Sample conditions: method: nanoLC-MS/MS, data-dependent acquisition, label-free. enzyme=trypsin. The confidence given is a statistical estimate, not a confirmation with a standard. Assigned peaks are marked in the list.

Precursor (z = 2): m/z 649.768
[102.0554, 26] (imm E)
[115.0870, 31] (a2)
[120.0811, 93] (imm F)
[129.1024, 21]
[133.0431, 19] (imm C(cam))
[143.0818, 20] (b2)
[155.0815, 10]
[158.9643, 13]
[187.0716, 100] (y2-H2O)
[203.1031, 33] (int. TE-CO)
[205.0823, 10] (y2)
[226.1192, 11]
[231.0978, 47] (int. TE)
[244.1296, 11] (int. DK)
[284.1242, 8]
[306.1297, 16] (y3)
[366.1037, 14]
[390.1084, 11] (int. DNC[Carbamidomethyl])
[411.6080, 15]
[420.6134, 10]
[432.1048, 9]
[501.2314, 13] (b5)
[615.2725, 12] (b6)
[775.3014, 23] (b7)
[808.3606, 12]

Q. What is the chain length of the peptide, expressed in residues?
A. A total of 12 residues.

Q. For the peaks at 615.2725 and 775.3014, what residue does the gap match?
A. Difference 160.0289, in line with cysteine (C) with carbamidomethylation (residue mass 160.0306).

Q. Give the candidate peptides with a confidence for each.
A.
1. AADKDNC[Carbamidomethyl]FATEG | 99%

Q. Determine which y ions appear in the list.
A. y2 and y3.

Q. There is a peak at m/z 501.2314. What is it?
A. Peak at m/z 501.2314, assigned b5: the first 5 residues (AADKD), charge 1+.

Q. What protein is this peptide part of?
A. Albumin (Alb, P02770), residues 585 to 596.

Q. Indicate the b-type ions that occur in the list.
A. b2, b5, b6 and b7.